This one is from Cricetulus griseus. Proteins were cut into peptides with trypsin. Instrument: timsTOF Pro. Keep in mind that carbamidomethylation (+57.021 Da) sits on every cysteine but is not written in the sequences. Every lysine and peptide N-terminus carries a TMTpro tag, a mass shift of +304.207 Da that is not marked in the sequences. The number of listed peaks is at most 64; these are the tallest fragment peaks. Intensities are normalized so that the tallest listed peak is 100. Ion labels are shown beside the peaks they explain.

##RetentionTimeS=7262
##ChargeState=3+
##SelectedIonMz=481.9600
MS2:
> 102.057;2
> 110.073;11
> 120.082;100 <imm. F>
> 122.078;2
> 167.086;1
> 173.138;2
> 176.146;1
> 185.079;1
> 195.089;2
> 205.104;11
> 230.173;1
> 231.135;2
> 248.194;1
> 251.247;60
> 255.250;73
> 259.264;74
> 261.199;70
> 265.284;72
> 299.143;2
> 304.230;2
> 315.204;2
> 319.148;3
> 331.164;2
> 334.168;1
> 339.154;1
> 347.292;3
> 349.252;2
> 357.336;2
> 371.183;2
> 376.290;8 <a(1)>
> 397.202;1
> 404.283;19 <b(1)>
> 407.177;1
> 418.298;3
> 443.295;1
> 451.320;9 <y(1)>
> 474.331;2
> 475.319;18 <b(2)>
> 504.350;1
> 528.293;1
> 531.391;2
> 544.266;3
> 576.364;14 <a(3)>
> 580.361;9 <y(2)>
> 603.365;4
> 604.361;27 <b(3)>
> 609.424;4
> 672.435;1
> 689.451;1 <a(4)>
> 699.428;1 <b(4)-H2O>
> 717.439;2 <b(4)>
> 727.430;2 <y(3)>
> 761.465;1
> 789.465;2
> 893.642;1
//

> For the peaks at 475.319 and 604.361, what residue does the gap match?
The peaks are 129.042 apart, matching glutamate (E) with residue mass 129.043.

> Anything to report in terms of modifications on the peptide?
Modifications to report: none.

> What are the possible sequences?
VAELFEK
Confidence in the match: 98%

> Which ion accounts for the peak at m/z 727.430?
m/z 727.430 represents y(3), namely the last 3 residues (FEK), charge 1+.

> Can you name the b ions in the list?
b1, b2, b3 and b4.

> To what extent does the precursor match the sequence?
The theoretical value, m/z 481.9616, yields a relative error of -3.3 ppm.

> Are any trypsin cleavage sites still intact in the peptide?
It has none.